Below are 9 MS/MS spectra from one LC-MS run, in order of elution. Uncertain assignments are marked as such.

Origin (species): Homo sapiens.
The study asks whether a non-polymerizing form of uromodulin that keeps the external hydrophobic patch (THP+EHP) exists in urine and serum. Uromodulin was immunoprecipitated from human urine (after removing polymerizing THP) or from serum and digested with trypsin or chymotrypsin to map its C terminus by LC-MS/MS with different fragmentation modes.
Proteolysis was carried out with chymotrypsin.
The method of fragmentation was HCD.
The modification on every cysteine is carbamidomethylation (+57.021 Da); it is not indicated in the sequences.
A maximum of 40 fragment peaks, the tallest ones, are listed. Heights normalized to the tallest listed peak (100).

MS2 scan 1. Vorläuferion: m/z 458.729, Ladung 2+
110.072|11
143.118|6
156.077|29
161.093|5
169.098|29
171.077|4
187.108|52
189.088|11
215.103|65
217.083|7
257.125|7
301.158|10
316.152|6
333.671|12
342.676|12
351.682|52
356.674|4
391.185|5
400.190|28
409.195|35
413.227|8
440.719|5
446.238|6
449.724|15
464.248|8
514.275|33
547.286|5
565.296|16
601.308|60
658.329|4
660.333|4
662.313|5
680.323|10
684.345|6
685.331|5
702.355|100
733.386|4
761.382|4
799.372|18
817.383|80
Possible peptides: unassigned

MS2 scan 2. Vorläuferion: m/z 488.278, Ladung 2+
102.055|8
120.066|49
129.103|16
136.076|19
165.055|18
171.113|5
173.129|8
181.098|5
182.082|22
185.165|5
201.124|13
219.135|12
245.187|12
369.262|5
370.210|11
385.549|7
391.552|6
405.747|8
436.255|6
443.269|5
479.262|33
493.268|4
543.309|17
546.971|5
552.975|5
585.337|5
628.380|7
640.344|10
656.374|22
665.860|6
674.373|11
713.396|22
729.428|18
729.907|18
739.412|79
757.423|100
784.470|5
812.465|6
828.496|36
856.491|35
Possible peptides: unassigned

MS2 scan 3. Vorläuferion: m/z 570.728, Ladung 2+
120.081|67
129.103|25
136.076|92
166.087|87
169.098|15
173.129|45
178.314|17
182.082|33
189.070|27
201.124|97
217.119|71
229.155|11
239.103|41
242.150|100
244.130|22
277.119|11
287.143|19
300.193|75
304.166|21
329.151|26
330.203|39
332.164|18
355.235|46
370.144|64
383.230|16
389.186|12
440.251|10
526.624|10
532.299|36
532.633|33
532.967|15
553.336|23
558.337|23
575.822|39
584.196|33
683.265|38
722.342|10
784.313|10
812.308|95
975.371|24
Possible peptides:
1) SEDHDVEYF (85%)
Chemical formula: C50H65N11O20; Matched intensity: 32%; Source protein: Beta-galactosidase (GLB1, P16278); Residues: 99-107
Explained peaks: b7 (812.308); immonium Y (136.076); y1 (166.087); immonium F (120.081); b6 (683.265); b5 (584.196); y2 (329.151); b8 (975.371); a7 (784.313)

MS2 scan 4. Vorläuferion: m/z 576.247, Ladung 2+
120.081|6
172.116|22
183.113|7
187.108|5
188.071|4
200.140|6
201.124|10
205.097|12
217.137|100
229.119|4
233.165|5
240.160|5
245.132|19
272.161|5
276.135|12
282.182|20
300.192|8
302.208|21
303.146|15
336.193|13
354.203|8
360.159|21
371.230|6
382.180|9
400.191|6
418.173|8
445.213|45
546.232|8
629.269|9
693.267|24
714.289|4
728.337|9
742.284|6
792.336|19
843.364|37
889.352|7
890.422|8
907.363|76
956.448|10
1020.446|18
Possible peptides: unidentified

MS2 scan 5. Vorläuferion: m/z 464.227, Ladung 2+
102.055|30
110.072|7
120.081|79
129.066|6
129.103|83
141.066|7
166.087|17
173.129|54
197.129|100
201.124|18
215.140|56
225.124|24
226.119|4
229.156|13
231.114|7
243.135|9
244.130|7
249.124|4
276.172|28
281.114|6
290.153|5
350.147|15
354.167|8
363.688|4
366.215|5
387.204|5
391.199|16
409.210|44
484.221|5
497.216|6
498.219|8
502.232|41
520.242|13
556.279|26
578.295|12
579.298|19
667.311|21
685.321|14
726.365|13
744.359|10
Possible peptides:
1) ELEFKDF (98%)
Chemical formula: C44H62N8O14; Matched intensity: 48%; Source protein: Cubilin (CUBN, O60494); Residues: 1204-1210
Explained peaks: immonium F (120.081); a2 (215.140); y3 (409.210); a1 (102.055); internal FK (276.172); y4 (556.279); b2-H2O (225.124); y5-H2O (667.311); y1 (166.087); y3-H2O (391.199); y5 (685.321); internal EFKD (520.242); b6-H2O (744.359); b2 (243.135); b3-H2O (354.167); internal KD (244.130); y2 (281.114)

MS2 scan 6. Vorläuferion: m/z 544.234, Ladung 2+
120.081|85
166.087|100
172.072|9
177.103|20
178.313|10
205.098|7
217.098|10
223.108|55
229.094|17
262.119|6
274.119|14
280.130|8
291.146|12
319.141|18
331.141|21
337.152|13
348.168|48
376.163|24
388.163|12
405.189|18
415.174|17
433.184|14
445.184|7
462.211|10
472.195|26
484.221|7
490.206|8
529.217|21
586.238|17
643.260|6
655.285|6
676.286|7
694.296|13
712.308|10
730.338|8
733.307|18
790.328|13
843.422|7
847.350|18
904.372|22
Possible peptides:
1) GGGGFGGGGFGGGF (85%)
2) GGGFGGGGFGGGGF (5%)
Chemical formula: C49H62N14O15; Matched intensity: 81%; Source protein: Keratin, type I cytoskeletal 10 (KRT10, P13645); Residues: 118-131
Explained peaks under the best match: y1 (166.087); immonium F (120.081); y2 (223.108); a5 (348.168); b7-H2O (472.195); b5 (376.163); b13-H2O (904.372); b8-H2O (529.217); y4-H2O (319.141); a6 (405.189); b10-H2O (733.307); b12-H2O (847.350); b6-H2O (415.174); b4 (229.094); b9-H2O (586.238); b6 (433.184); y4 (337.152); b11-H2O (790.328); a7 (462.211); y9 (712.308); b3 (172.072); y3 (280.130); b7 (490.206); y5 (484.221); y2-H2O (205.098); y3-H2O (262.119); y8 (655.285)

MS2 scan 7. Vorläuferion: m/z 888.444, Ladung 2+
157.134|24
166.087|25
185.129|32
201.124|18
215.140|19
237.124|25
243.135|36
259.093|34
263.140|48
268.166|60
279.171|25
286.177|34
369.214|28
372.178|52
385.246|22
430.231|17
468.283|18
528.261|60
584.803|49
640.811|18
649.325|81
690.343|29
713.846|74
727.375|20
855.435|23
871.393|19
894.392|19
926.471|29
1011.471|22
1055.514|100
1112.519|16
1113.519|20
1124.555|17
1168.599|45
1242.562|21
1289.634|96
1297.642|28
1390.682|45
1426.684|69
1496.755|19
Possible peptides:
1) AIGNKGADQAELEEIAF (99%)
Chemical formula: C77H122N20O28; Matched intensity: 59%; Source protein: Collagen alpha-3(VI) chain (COL6A3, P12111); Residues: 581-597
Explained peaks: b11 (1055.514); b13²⁺ (649.325); b14²⁺ (713.846); b14 (1426.684); b11²⁺ (528.261); internal ELE (372.178); b12²⁺ (584.803); b12 (1168.599); internal EL (243.135); internal EE (259.093); b2 (185.129); b10 (926.471); b13 (1297.642); y1 (166.087); y2 (237.124); a2 (157.134); b9 (855.435); b8 (727.375); internal EL-CO (215.140); b13-NH3²⁺ (640.811)

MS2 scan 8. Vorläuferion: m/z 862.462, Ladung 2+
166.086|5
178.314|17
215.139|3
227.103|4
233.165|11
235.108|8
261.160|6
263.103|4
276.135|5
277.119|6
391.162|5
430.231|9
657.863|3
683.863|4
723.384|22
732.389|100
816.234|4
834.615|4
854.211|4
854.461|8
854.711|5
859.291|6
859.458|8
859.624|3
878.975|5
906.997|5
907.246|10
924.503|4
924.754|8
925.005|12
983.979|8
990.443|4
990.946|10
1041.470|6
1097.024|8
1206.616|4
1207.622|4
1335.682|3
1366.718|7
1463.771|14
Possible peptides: unassigned

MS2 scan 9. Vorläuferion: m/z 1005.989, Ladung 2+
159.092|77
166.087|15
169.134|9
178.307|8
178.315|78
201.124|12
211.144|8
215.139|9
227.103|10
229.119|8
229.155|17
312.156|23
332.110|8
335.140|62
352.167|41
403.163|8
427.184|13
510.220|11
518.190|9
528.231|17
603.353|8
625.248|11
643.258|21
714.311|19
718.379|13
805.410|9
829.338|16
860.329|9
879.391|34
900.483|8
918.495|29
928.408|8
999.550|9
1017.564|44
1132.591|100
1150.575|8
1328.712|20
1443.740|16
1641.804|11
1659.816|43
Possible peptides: unknown